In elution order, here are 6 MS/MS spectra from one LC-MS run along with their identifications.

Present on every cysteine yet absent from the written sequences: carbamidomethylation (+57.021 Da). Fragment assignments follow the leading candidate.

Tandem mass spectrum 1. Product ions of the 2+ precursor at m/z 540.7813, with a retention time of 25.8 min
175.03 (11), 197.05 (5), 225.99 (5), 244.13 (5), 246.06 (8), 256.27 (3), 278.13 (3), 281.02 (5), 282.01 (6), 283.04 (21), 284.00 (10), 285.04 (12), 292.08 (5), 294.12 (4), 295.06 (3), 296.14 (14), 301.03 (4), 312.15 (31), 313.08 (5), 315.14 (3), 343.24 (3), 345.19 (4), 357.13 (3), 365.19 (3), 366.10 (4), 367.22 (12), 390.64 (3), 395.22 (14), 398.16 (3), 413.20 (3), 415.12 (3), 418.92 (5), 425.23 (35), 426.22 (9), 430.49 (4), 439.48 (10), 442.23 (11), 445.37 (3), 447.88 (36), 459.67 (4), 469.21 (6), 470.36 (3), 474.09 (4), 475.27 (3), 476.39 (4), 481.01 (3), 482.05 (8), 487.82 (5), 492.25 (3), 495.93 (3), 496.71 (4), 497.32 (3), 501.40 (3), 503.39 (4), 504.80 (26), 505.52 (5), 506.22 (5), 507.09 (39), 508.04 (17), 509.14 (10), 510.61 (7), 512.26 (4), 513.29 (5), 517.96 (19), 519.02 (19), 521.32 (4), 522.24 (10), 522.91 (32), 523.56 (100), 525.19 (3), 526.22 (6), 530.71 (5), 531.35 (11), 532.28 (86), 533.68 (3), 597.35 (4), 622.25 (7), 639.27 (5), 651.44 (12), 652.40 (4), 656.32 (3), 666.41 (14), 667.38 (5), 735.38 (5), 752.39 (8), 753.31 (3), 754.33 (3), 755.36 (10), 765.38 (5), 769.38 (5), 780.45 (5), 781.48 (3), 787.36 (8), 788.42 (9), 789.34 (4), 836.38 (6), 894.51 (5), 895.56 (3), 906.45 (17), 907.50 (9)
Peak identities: 175.03 y1, 312.15 y2, 425.23 y3, 666.41 y5, 780.45 y6, 894.51 y7, 447.88 y7^2, 301.03 b3, 415.12 b4, 656.32 b6, 769.38 b7, 906.45 b8, 294.12 y2-H2O, 521.32 y4-NH3, 283.04 b3-H2O, 398.16 b4-NH3, 525.19 b5-H2O, 526.22 b5-NH3, 639.27 b6-NH3, 752.39 b7-NH3, 426.22 y3 iso1, 667.38 y5 iso1, 753.31 b7-NH3 iso1, 895.56 y7 iso1, 907.50 b8 iso1
Rank 1: GENNQLLHR (95%)
Modified residues: none | Precursor error: +0.8 ppm | Measured neutral mass: 1079.548 Da | Order not fixed by the main ion series: G1-E2, Q5-L6

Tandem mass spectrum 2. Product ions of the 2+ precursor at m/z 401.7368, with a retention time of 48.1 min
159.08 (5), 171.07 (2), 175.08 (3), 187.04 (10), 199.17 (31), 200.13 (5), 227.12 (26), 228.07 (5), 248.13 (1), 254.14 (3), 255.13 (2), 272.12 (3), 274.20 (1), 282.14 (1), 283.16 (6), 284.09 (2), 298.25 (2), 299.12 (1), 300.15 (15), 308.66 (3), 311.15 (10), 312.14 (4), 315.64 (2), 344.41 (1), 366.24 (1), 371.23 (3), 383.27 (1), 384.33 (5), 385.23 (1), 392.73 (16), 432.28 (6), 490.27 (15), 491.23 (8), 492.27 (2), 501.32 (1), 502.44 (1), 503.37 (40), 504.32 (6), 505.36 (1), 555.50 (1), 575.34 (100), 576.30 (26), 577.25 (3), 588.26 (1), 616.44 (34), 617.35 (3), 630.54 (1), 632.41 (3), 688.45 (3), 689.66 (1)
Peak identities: 432.28 y4, 503.37 y5, 616.44 y6, 187.04 b2, 300.15 b3, 371.23 b4, 283.16 b3-NH3, 159.08 a2, 272.12 a3, 392.73 parent-H2O^2, 504.32 y5 iso1, 617.35 y6 iso1
Rank 1: DAIAAITK (85%)
Modified residues: none | Precursor error: -0.7 ppm | Measured neutral mass: 801.459 Da | Order not fixed by the main ion series: D1-A2, A5-K8

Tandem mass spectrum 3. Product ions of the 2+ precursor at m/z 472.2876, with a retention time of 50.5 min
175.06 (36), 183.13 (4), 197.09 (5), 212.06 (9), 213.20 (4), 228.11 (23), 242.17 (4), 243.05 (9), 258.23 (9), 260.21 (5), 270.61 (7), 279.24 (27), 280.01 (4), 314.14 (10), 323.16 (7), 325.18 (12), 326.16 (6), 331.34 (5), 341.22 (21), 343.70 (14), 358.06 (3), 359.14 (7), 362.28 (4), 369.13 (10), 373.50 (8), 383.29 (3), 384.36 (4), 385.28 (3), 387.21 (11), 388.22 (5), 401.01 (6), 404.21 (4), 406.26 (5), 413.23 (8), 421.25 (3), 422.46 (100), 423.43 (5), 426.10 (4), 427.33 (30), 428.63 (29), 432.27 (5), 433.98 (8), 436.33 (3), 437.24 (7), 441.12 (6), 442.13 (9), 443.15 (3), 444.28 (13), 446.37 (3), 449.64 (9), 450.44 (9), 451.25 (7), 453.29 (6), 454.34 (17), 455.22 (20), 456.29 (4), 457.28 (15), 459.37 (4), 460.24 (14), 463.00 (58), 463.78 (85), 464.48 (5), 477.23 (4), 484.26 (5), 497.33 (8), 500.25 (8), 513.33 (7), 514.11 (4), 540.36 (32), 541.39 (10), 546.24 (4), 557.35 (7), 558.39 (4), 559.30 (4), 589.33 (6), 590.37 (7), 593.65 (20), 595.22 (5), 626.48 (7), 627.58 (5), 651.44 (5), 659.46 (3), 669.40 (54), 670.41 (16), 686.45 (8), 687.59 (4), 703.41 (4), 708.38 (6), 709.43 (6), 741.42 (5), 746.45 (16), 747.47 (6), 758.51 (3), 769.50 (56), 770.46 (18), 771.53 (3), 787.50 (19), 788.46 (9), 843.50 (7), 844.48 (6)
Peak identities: 175.06 y1, 331.34 y2, 444.28 y3, 557.35 y4, 279.24 y4^2, 686.45 y5, 343.70 y5^2, 258.23 b3, 387.21 b4, 500.25 b5, 769.50 b7, 314.14 y2-NH3, 427.33 y3-NH3, 540.36 y4-NH3, 369.13 b4-H2O, 463.00 parent-H2O^2, 541.39 y4-NH3 iso1, 687.59 y5 iso1, 770.46 b7 iso1
Rank 1: SGIELLRR (85%)
Modified residues: none | Precursor error: -0.4 ppm | Measured neutral mass: 942.561 Da | Order not fixed by the main ion series: S1-I3

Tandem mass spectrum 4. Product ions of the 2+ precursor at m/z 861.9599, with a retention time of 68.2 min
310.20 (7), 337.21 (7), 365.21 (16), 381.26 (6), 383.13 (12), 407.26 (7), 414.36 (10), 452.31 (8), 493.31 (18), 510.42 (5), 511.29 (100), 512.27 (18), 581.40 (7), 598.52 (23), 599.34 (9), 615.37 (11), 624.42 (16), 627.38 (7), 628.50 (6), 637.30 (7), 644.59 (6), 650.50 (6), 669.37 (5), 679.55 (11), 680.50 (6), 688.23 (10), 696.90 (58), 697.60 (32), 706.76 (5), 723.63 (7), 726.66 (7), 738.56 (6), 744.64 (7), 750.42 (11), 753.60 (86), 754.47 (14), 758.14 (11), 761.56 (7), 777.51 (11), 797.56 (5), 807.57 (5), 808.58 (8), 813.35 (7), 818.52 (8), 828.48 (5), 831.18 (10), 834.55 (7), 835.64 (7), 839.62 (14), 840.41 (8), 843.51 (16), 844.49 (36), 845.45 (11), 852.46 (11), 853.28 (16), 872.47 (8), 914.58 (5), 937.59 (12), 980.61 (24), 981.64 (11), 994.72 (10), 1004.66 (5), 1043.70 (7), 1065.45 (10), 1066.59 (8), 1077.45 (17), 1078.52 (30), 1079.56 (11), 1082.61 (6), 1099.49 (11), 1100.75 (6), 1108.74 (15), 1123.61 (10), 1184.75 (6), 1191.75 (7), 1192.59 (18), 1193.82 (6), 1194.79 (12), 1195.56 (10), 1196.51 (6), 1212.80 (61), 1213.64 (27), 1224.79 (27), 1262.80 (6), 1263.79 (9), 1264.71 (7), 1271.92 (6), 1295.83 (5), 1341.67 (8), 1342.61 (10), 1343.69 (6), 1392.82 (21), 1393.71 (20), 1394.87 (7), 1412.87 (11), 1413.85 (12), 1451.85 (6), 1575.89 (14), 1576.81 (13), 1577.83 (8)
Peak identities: 414.36 y4, 511.29 y5, 624.42 y6, 723.63 y7, 980.61 y9, 1108.74 y10, 758.14 y13^2, 452.31 b4, 615.37 b5, 872.47 b7, 1099.49 b9, 1212.80 b10, 493.31 y5-H2O, 834.55 y8-NH3, 1082.61 b9-NH3, 853.28 parent-H2O^2, 512.27 y5 iso1, 981.64 y9 iso1, 1213.64 b10 iso1
Rank 1: [-17.0265]-QPNEYKEQVLPPAVK (98%)
Modified residues: cyclisation to pyroglutamate on the N-terminus | Precursor error: +3.7 ppm | Measured neutral mass: 1721.905 Da | Order not fixed by the main ion series: Q1-P2, N3-E4, P12-K15

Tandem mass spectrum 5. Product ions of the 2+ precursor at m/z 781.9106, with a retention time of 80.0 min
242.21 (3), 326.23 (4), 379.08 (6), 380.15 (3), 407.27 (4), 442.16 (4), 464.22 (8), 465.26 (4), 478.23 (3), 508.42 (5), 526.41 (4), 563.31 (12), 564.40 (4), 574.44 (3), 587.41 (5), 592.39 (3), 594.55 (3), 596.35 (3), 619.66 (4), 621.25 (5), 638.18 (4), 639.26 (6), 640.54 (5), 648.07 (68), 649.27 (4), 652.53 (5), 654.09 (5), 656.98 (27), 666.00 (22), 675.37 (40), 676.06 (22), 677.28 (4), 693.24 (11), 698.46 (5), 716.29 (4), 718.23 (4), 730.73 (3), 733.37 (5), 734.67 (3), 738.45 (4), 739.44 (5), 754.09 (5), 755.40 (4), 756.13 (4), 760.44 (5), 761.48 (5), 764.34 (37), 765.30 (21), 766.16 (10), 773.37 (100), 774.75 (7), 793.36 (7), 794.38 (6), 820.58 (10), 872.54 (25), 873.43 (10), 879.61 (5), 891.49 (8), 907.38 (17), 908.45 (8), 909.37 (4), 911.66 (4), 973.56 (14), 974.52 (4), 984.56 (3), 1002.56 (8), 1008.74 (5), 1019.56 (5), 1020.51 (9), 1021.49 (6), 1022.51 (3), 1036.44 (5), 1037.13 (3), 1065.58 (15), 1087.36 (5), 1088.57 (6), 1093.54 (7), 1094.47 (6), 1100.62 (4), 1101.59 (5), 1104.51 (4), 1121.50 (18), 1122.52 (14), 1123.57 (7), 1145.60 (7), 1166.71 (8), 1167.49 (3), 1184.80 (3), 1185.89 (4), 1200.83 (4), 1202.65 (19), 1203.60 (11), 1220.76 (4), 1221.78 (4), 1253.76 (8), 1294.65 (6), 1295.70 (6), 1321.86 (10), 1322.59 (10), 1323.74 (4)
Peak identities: 379.08 y3, 478.23 y4, 793.36 y7, 907.38 y8, 1020.51 y9, 1121.50 y10, 1321.86 y12, 242.21 b2, 442.16 b4, 1002.56 y9-H2O, 1104.51 y10-NH3, 1202.65 y11-H2O, 326.23 b3-NH3, 526.41 b5-NH3, 639.26 b6-NH3, 1166.71 b11-H2O, 773.37 parent-H2O^2, 908.45 y8 iso1, 1021.49 y9 iso1, 1122.52 y10 iso1, 1203.60 y11-H2O iso1
Rank 1: QITVTLNGEEVTMK (85%)
Modified residues: none | Precursor error: +2.9 ppm | Measured neutral mass: 1561.807 Da | Order not fixed by the main ion series: Q1-I2, T3-V4, G8-E10, T12-K14

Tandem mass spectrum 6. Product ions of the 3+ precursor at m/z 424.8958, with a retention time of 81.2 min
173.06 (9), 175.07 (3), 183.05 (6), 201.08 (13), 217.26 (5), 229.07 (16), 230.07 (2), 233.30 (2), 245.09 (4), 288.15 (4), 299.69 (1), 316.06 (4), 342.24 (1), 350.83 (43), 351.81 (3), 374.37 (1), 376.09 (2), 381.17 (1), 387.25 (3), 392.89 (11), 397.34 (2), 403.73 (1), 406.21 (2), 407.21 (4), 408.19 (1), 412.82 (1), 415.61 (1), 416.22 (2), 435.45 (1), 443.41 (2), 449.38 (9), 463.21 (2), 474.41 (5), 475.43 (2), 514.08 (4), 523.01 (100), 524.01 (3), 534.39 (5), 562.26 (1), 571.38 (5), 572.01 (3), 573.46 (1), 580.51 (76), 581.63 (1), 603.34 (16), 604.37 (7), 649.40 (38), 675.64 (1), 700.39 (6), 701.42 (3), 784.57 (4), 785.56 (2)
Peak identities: 784.57 y6, 392.89 y6^2, 449.38 y7^2, 523.01 y8^2, 580.51 y9^2, 229.07 b2, 376.09 b3, 201.08 a2, 785.56 y6 iso1
Rank 1: IDFIWNHTVK (90%)
Modified residues: none | Precursor error: -0.5 ppm | Measured neutral mass: 1271.666 Da | Order not fixed by the main ion series: W5-K10

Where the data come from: Material from Thermaerobacillus caldiproteolyticus was analysed. Sample details: strain: 1A02591; material: culture supernatant (secretome); medium: casein medium (0.3% casein, 0.2% yeast extract, artificial seawater, pH 7.5); time: 12 h growth at 55°C; extract: TCA/acetone precipitated proteins, trypsin digest; genome: JAEILW000000000. The protease here was trypsin. Data were collected with CID fragmentation on LTQ Orbitrap Elite. Fragment masses are of low resolution, good to about 0.5 m/z.